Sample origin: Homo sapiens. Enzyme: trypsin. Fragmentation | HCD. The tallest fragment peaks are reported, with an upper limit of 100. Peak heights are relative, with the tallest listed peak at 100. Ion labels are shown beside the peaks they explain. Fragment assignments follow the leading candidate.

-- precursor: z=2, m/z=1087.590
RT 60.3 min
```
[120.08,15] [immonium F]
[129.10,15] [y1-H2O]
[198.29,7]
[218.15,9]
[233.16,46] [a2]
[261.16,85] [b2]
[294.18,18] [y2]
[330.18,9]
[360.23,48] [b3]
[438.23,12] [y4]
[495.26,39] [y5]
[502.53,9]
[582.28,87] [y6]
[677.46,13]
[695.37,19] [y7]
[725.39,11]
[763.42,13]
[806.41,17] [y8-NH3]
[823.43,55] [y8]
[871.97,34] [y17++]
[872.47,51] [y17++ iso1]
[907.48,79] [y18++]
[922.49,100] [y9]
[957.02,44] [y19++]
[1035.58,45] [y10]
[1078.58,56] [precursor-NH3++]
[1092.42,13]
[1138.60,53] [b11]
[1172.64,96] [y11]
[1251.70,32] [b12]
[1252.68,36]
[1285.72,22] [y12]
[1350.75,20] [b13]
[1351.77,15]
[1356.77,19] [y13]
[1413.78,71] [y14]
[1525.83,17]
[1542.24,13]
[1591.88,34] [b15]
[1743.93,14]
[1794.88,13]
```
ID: LFVASNQGALHIVQLSGGSFK at M+1
Match confidence: strong, 90%
Mods: none; Monoisotopic mass: 2172.1691 Da; Bond coverage: 15 of 20; Measured neutral mass: 2173.165 Da (M+1 peak)